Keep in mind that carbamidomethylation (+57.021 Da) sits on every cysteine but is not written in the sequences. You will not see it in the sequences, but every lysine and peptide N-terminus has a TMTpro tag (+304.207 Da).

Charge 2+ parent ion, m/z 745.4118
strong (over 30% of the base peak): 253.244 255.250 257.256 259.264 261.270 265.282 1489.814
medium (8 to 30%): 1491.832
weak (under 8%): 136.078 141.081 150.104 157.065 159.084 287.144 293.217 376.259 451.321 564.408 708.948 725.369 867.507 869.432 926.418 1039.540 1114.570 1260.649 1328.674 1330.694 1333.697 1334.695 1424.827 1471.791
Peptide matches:
- ACSTSDLK [90%]
Modifications: only the fixed ones | Theoretical neutral mass: 1488.8103 Da | Mass error: -0.9 ppm | Explained intensity: 22% | Bond coverage: 4 of 7 | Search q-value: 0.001 | Residues whose order the peaks leave open: C2-S3, T4-D6
Interpreted peaks: p at 1489.814, y2 at 564.408, b6 at 926.418, y1 at 451.321, b1 at 376.259, y7 at 1114.570, y5 at 867.507

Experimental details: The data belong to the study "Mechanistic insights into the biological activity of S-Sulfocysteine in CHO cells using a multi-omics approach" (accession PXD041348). This sample is of Cricetulus griseus origin. Conditions of this sample: run type: fraction series; strain: CHO-K1 GS; material: cells; extract: tryptic peptides, high pH reversed-phase fraction; fraction: fraction 3. Digest: trypsin. Measured on timsTOF Pro.